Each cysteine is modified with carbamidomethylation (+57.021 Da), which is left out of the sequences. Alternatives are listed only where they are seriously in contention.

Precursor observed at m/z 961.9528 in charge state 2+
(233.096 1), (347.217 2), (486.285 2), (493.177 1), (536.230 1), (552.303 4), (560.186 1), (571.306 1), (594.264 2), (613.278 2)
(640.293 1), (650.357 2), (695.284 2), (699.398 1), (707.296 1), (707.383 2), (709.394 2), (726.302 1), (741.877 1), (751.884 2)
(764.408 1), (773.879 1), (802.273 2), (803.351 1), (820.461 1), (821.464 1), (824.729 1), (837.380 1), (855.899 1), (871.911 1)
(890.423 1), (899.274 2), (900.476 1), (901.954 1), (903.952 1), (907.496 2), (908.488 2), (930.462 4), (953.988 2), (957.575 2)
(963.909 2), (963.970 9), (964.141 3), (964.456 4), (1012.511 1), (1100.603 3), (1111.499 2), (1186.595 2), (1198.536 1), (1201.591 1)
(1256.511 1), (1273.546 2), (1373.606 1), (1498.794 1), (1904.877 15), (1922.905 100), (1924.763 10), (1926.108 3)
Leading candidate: NFDDYM[Oxidation]K[hydroxyisobutyryl]SLGVGFATR (40%)
Explained peaks:
(233.096 1) ?, (347.217 2) ?, (486.285 2) ?, (493.177 1) ?, (536.230 1) ?, (552.303 4) ?, (560.186 1) ?, (571.306 1) ?, (594.264 2) ?, (613.278 2) ?
(640.293 1) ?, (650.357 2) y6, (695.284 2) ?, (699.398 1) ?, (707.296 1) ?, (707.383 2) y7, (709.394 2) ?, (726.302 1) ?, (741.877 1) y13-CH4SO 2+, (751.884 2) ?
(764.408 1) ?, (773.879 1) y13 2+, (802.273 2) b6, (803.351 1) ?, (820.461 1) y8, (821.464 1) ?, (824.729 1) ?, (837.380 1) ?, (855.899 1) ?, (871.911 1) ?
(890.423 1) ?, (899.274 2) ?, (900.476 1) ?, (901.954 1) ?, (903.952 1) ?, (907.496 2) y9, (908.488 2) ?, (930.462 4) ?, (953.988 2) ?, (957.575 2) ?
(963.909 2) ?, (963.970 9) ?, (964.141 3) ?, (964.456 4) ?, (1012.511 1) ?, (1100.603 3) ?, (1111.499 2) ?, (1186.595 2) ?, (1198.536 1) ?, (1201.591 1) ?
(1256.511 1) b10-NH3, (1273.546 2) b10, (1373.606 1) ?, (1498.794 1) ?, (1904.877 15) ?, (1922.905 100) ?, (1924.763 10) ?, (1926.108 3) ?

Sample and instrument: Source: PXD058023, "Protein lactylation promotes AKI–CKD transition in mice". Sample organism: Mus musculus. The sample: material: kidney. The digestion used trypsin. Instrument: timsTOF Pro. Peaks come from MaxQuant's processed lists, in which most multiply charged fragments are given as 1+.